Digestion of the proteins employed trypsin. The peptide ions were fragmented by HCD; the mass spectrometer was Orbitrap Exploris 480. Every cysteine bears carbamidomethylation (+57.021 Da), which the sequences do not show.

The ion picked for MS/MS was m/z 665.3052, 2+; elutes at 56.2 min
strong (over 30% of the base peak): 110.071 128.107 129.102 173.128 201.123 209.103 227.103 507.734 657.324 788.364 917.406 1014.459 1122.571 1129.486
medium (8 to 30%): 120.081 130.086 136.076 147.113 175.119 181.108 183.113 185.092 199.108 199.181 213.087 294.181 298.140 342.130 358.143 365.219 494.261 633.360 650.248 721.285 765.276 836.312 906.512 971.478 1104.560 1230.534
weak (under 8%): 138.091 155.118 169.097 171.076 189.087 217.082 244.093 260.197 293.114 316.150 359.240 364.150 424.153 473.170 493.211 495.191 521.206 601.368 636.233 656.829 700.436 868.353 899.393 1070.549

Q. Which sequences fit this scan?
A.
#1 VTDPEMYEAFK 99%

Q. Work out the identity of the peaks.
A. 120.08 [imm F], 129.10 [y1-H2O], 130.09 [y1-NH3], 136.08 [imm Y], 147.11 [y1], 173.13 [a2], 183.11 [b2-H2O], 185.09 [int DP-CO], 189.09 [int TD-CO], 199.11 [int PE-CO], 201.12 [b2], 213.09 [int DP], 217.08 [int TD], 227.10 [int PE], 293.11 [int YE], 294.18 [y2], 298.14 [b3-H2O], 316.15 [b3], 342.13 [int DPE], 358.14 [int PEM], 364.15 [int YEA], 365.22 [y3], 424.15 [int EMY], 473.17 [int DPEM], 494.26 [y4], 495.19 [int MYEA], 507.73 [y8++], 521.21 [int PEMY], 650.25 [int PEMYE], 657.32 [y5], 721.29 [int PEMYEA], 788.36 [y6], 899.39 [y7-H2O], 917.41 [y7], 1014.46 [y8], 1129.49 [y9], 1230.53 [y10]

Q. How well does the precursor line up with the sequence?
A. Taking 665.3052 as the calculated m/z, the error equals 0.0 ppm.

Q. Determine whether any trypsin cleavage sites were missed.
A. There are none.

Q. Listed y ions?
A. y1, y2, y3, y4, y5, y6, y7, y8, y9 and y10.